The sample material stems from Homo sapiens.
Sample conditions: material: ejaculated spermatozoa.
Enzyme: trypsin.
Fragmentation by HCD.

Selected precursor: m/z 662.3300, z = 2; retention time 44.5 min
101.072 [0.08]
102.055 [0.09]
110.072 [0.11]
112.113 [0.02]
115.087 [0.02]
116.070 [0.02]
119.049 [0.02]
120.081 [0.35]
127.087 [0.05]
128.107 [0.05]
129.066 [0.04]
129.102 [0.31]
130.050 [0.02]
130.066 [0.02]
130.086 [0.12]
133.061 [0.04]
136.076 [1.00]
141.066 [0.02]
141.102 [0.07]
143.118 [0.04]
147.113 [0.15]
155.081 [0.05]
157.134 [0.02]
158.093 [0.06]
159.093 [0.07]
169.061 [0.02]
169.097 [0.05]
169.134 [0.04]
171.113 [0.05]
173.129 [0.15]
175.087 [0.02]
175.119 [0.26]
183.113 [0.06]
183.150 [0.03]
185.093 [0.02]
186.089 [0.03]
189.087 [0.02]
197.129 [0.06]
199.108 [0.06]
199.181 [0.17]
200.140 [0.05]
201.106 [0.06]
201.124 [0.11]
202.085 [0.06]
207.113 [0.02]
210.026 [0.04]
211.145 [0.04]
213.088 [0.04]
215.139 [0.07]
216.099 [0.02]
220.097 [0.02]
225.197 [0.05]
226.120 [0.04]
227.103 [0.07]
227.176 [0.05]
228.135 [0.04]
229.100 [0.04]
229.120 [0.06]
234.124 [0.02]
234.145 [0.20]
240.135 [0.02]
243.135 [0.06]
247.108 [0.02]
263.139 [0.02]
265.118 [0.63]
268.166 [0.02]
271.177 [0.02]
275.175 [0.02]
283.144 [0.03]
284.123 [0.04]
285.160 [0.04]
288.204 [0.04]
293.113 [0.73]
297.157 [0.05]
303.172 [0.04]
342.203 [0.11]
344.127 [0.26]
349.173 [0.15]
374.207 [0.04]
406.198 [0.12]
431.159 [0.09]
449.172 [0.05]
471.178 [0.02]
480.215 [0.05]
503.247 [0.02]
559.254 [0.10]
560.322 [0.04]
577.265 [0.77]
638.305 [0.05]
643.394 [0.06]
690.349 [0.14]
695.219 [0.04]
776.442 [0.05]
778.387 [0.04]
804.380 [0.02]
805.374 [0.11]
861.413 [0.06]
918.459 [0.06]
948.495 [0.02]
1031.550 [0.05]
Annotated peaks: imm. E 102.055, y1-H2O 129.102, y1-NH3 130.086, imm. Y 136.076, y1 147.113, internal-IP-CO 183.150, internal-LI-CO 199.181, internal-PM-CO 201.106, internal-ID-CO 201.124, internal-IP 211.145, internal-EL-CO 215.139, internal-LI 227.176, internal-PM 229.100, internal-ID 229.120, y2 234.145, internal-EL 243.135, a2 265.118, b2 293.113, internal-LID 342.203, internal-PMD 344.127, y3 349.173, b3 406.198, internal-PMDS 431.159, y4 480.215, y5-H2O 559.254, y5 577.265, y6 690.349, y7 805.374, y8 918.459, y9 1031.550
Best hit: YELIDIPMDSK (confidence 0.99)
Mods: none
Error: +2.0 ppm
Matched intensity: 63%
Backbone bonds with an ion: 9 of 10
Neutral mass: 1322.645 Da
Order taken from the database: Y1-E2